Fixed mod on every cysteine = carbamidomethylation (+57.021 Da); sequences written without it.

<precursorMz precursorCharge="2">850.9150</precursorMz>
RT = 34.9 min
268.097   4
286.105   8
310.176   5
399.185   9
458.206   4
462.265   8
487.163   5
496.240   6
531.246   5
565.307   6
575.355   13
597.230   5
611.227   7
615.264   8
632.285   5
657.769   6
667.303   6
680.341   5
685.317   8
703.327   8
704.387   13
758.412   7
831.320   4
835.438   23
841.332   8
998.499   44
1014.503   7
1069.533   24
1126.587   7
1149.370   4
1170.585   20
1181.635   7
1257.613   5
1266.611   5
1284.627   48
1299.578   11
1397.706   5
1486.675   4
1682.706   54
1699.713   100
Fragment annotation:
462.265  y4
575.355  y5 +L
704.387  y6 +E
835.438  y7 +M
998.499  y8 +Y
1069.533  y9 +A
1170.585  y10 +T
1257.613  y11 +S
531.246  b5
632.285  b6 +T
703.327  b7 +A
615.264  b6-NH3
685.317  b7-H2O
Candidate: NTS(+27.99)ISTAYMELSSLR (0.40) or (+27.99)-NTSISTAYMELSSLR (0.25) or NTSIS(+27.99)TAYMELSSLR (0.15)
These differ only in where the modification sits.

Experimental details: In terms of species, the sample is from Homo sapiens. enzyme=trypsin. Which instrument? maXis.